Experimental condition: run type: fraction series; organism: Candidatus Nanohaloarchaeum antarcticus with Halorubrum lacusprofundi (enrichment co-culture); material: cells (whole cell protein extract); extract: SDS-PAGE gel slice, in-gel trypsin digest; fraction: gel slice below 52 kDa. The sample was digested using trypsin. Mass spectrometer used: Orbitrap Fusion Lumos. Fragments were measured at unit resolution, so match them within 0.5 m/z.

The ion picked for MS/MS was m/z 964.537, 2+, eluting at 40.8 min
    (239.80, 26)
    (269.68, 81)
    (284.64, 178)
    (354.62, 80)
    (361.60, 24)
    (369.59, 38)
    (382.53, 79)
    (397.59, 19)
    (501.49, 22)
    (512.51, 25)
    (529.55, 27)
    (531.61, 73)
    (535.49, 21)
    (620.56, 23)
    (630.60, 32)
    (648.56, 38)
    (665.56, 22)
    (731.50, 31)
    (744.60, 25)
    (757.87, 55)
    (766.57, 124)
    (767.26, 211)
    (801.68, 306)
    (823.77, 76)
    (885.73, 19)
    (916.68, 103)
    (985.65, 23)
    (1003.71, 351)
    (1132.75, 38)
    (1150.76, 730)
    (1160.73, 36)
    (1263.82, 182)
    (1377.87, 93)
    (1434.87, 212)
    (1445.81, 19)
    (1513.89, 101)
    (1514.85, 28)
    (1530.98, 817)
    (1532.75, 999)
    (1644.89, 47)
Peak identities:
531.61  y5
630.60  y6 +V
744.60  y7 +N
801.68  y8 +G
916.68  y9 +D
1003.71  y10 +S
1150.76  y11 +F
1263.82  y12 +I
1377.87  y13 +N
1434.87  y14 +G
766.57  y15++ +P
397.59  b4
665.56  b7 +PGN
985.65  y10-H2O
1132.75  y11-H2O
1513.89  y15-H2O
648.56  b7-NH3
369.59  a4
ID: LGILPGNIFSDGNVGLVSR [99%]
PTMs: none | Formula: C86H142N24O26 | Intensity explained: 46% | Bond coverage: 11 of 18 | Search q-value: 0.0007 | Observed mass: 1927.059 Da